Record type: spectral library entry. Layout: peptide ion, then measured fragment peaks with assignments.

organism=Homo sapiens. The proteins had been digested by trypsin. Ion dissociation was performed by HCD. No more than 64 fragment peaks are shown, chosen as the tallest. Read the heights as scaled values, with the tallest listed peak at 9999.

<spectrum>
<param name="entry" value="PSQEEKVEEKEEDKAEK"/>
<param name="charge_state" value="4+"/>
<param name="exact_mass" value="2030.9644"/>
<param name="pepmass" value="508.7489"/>
<mzs>129.1023 130.0863 147.1127 157.0968 181.0606 185.0921 195.1127 216.0979 222.1239 229.1188 240.1340 241.0817 258.1087 258.1446 276.1552 295.1393 295.6604 313.1508 345.1407 346.9290 347.1927 351.1692 415.6967 442.1931 448.9426 475.2881 488.7520 496.9975 498.2177 504.2460 504.4935 524.9309 544.2669 553.2682 555.2375 567.9435 571.2372 573.2526 590.3139 599.7838 604.9576 608.7880 610.6292 610.9598 617.7965 629.6254 635.2930 639.6407 640.3077 645.6445 649.3110 667.3257 683.3331 699.3290 701.3480 719.3571 731.3705 812.3784 830.3906 848.3976 851.4117 860.4130 959.4373 976.4935</mzs>
<intensities>9999 2001 2114 1803 870 1761 1045 2062 622 642 2861 1014 604 1738 770 1244 1009 1043 734 547 2403 719 1034 2074 601 2239 1016 584 558 2788 1798 989 1507 893 739 372 1463 590 1131 1005 596 2234 1205 1553 825 364 645 1237 774 2578 607 2539 771 816 1452 1520 725 598 1691 1990 881 974 821 644</intensities>
<ann>"y1-H2O" "y1-NH3" "y1" "a2" "" "b2" "" "int(SQ)" "" "int(VE)" "" "" "int(QE)" "y2-H2O" "y2" "b3-H2O" "y5²⁺" "b3" "int(SQE)" "" "y3" "" "y7-H2O²⁺" "b4" "" "y4" "y8²⁺" "" "" "precursor-H2O⁴⁺" "precursor-NH3⁴⁺" "" "y9-H2O²⁺" "y9²⁺" "" "" "b5" "" "y5" "" "" "y10-H2O²⁺" "" "" "y10²⁺" "" "" "" "" "y16³⁺" "" "y11²⁺" "" "b6" "y6-H2O" "y6" "y12²⁺" "" "y7-H2O" "y7" "y14-H2O²⁺" "y14²⁺" "" "y8"</ann>
</spectrum>
P(correct): 0.99

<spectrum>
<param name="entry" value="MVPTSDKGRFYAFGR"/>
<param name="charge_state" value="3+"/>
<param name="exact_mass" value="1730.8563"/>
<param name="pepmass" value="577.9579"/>
<mzs>101.0710 102.0551 104.0526 107.0492 110.0711 120.0806 122.0088 129.1018 133.0605 136.0752 137.1158 147.0758 155.0808 158.0995 169.1328 171.1119 173.1279 175.1183 181.0963 181.1383 183.1117 185.1639 197.1278 199.1065 201.1225 203.1203 213.1582 215.1381 228.6742 231.1150 247.1069 249.1585 268.1278 269.1599 288.2021 299.1382 355.0691 356.0703 401.1655 449.7974 450.3005 468.9053 472.2274 487.2513 495.2525 501.2537 551.2983 572.3158 608.8135 643.8134 652.3287 693.8469 694.3432 702.8507 707.8431 723.3596 729.3651 742.3726 742.8690 751.3772 801.4088 876.3730 877.5148 880.4070</mzs>
<intensities>748 611 1606 335 1263 1005 270 3515 161 2337 2025 305 621 2512 433 1373 981 989 287 419 336 494 237 705 493 7309 172 284 300 1142 303 379 167 331 678 307 395 417 379 535 695 319 159 306 384 4873 4121 171 371 161 3044 312 424 3545 751 540 327 942 1405 9999 162 160 260 523</intensities>
<ann>"" "" "imm. M" "" "" "imm. F" "" "" "" "imm. Y" "" "" "" "" "int(VP-CO)" "int(PT-CO)" "" "y1" "int(PT-H2O)" "" "" "" "int(VP)" "int(PT)" "" "a2" "" "" "" "b2" "" "" "" "" "" "" "" "" "int(PTSD)" "" "" "y12³⁺" "" "y8²⁺" "" "y13³⁺" "y9²⁺" "" "y10²⁺" "y11-NH3²⁺" "y11²⁺" "y12-H2O²⁺" "y12-NH3²⁺" "y12²⁺" "" "" "" "y13-H2O²⁺" "y13-NH3²⁺" "y13²⁺" "" "" "" ""</ann>
</spectrum>
P(correct): 0.99